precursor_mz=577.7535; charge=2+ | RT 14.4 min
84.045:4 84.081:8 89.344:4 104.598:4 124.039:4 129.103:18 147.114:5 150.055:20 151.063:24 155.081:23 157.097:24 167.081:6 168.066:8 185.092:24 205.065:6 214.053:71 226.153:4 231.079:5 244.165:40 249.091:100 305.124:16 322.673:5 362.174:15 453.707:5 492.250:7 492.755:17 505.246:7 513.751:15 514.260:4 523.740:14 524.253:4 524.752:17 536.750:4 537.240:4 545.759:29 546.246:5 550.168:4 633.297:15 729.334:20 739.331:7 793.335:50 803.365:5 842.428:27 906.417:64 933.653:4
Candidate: TM[Oxidation]IC[Carbamidomethyl]QNM[Oxidation]PK (almost certain, 99%)
Modified residues: oxidation on M2, carbamidomethylation on C4 and oxidation on M7; Molecular formula: C45H79N13O16S3; Intensity explained: 54%; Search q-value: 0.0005; Species: Psylliodes chrysocephalus; Neutral mass: 1153.492 Da; Order not shown by the fragments: T1-M2, N6-M7
Fragment matches: {"imm(Q-NH3)": 84.045, "imm(K-NH3)": 84.081, "y1-H2O": 129.103, "y1": 147.114, "b2-CH4SO": 185.092, "y2-H2O": 226.153, "b2-H2O": 231.079, "y2": 244.165, "b2": 249.091, "b3": 362.174, "y7²⁺": 453.707, "y4": 505.246, "prec-CH4SO²⁺": 545.759, "y5": 633.297, "y6-CH4SO": 729.334, "y6": 793.335, "y7": 906.417}

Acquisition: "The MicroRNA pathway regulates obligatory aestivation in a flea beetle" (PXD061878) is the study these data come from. Organism(s): Psylliodes chrysocephalus. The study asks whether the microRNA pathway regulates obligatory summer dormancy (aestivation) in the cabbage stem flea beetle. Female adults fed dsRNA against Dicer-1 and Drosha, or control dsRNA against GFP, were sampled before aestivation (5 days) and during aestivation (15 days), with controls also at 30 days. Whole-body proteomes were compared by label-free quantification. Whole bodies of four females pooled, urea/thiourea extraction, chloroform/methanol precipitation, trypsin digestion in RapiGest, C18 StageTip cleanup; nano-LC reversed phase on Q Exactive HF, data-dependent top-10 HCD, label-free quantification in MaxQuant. The digestion used trypsin. Fragmentation was carried out by HCD.